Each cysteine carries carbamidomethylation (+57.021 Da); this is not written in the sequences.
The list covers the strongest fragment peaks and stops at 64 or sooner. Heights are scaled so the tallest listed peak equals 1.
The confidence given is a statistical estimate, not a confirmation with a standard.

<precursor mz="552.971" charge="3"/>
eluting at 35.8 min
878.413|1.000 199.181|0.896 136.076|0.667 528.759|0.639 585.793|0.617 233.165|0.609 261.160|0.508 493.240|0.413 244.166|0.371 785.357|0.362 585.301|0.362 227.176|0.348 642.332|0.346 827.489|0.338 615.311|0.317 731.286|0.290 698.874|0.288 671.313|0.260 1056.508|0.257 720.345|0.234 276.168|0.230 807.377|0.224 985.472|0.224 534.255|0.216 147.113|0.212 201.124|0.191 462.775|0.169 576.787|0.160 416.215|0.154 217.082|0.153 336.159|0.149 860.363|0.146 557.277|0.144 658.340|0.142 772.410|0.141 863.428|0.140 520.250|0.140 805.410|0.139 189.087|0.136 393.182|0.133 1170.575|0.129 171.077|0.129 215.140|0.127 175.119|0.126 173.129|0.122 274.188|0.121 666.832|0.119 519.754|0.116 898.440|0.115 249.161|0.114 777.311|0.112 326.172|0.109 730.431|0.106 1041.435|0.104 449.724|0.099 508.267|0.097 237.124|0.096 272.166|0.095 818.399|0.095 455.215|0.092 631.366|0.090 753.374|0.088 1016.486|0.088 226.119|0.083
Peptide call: IFLLGPSHHFYTPK
Estimated probability: 99%
Modifications: none
Cleavages seen: 8 of 13
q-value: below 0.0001
Residues the ladder does not order: S7-T12
Peak labels:
136.076,immonium Y
147.113,y(1)
233.165,a(2)
244.166,y(2)
261.160,b(2)
557.277,y(9) 2+
576.787,y(10)-H2O 2+
585.793,y(10) 2+
642.332,y(11) 2+
698.874,y(12) 2+
772.410,y(13) 2+
1016.486,y(8)
1170.575,y(10)
Likely also present: TDDDKMATYLASLNHEETR [z=4] - y(1) 175.119, b(2) 217.082, y(2) 276.168, y(4) 534.255, y(5) 671.313, b(7) 777.311, y(6) 785.357, y(7) 898.440, y(8) 985.472, y(9) 1056.508

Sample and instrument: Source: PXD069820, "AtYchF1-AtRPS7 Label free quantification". Species sampled: Arabidopsis thaliana. Experimental condition: material: whole seedlings; time: 11 days old. Protein digestion was performed with trypsin. Fragmentation: HCD; instrument: Orbitrap Fusion Lumos.